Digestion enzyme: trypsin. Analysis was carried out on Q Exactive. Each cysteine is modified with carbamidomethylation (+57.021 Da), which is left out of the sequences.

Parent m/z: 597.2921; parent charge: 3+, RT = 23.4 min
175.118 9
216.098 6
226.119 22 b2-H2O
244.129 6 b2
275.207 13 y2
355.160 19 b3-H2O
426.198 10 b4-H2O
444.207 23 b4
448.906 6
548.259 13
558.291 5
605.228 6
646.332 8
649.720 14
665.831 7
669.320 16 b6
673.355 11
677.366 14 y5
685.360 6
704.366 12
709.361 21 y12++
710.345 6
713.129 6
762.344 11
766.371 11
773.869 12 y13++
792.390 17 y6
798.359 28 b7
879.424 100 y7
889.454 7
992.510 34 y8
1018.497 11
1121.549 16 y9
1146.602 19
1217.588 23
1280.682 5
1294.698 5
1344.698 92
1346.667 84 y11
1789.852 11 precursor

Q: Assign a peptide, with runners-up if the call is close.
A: DKEAPQELSDCELKK (99%)

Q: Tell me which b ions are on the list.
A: b2, b4, b6 and b7.

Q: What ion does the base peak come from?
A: For m/z 879.424, the assignment is y7: the last 7 residues (SDCELKK), charge 1+.